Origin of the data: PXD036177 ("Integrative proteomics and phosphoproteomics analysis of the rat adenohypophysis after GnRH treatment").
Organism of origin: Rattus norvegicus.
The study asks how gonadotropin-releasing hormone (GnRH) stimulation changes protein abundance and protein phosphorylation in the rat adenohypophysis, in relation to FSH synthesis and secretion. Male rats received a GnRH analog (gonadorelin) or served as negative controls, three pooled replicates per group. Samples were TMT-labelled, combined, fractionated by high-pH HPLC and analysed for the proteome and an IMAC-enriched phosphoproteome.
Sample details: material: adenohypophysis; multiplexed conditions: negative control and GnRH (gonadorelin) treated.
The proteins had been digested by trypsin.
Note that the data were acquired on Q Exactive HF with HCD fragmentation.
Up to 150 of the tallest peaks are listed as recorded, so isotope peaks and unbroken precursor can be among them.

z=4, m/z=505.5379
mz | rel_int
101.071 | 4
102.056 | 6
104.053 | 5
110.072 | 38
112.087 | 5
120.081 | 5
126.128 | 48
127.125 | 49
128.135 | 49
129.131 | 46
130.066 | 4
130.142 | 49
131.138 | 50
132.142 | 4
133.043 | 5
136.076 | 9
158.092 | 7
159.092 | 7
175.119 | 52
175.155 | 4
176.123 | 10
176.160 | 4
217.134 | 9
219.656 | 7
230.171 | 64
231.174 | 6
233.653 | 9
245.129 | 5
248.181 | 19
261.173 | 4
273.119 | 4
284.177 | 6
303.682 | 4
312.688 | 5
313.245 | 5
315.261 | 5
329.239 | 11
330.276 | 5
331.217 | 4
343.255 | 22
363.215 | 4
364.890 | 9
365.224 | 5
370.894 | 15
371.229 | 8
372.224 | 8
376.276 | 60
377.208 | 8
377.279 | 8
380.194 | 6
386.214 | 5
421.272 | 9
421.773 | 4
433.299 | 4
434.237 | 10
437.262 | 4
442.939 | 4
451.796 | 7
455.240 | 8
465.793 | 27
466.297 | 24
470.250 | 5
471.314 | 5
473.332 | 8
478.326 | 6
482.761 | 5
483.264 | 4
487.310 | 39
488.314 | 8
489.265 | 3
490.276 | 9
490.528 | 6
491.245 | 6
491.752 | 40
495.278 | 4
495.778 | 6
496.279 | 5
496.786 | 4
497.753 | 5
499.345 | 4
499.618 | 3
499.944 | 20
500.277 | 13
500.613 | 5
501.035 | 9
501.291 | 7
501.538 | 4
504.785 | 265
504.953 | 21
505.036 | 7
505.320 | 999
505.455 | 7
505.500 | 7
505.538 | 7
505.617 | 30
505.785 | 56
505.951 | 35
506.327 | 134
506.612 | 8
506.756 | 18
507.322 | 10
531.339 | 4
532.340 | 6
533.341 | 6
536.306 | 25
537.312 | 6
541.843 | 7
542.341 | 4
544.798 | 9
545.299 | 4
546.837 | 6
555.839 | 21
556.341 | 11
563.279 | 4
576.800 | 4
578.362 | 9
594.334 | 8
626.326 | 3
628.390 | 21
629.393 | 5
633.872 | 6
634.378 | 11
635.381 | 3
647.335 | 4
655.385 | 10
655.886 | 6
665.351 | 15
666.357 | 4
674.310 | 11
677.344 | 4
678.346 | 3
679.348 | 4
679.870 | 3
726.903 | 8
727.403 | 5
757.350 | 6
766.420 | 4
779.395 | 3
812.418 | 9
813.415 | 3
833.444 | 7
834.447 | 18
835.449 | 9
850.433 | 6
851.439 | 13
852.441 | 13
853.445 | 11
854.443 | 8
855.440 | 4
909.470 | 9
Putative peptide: [+229.1629]-VHTGEK[+229.1629]PFEC[+57.0215]K[+229.1629]
Confidence in the match: 95%
PTMs: a TMT 6/10/11-plex tag on the N-terminus, a TMT 6/10/11-plex tag on K6, carbamidomethylation on C10 and a TMT 6/10/11-plex tag on K11
Formula: C82[13C]12H150N19[15N]3O24S
Theoretical neutral mass: 2018.1228 Da
Explained intensity: 23%
Bonds covered: 10 of 10
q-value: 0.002
Stretches of unproven order: none
Labelled peaks: 102.056: E immonium, 110.072: H immonium, 120.081: F immonium, 126.128: tag reporter, 127.125: tag reporter, 128.135: tag reporter, 129.131: tag reporter, 130.142: tag reporter, 131.138: tag reporter, 132.142: tag reporter isotope, 133.043: C(cam) immonium, 230.171: cleaved tag, 231.174: cleaved tag isotope, 233.653: b2^2+, 284.177: b3^2+, 303.682: b4-H2O^2+, 312.688: b4^2+, 329.239: b1, 370.894: b6^3+, 371.229: b6^3+ isotope, 376.276: y1, 377.208: b5^2+, 377.279: y1 isotope, 455.240: y5^2+, 495.278: b9^3+, 501.035: prec-H2O^4+, 501.291: prec-H2O^4+ isotope, 501.538: prec-H2O^4+ 2nd isotope, 505.538: prec^4+, 536.306: y2, 537.312: y2 isotope, 546.837: b6-H2O^2+, 555.839: b6^2+, 556.341: b6^2+ isotope, 633.872: y6^2+, 647.335: y3-H2O, 665.351: y3, 666.357: y3 isotope, 726.903: y8^2+, 727.403: y8^2+ isotope, 812.418: y4, 813.415: y4 isotope, 909.470: y5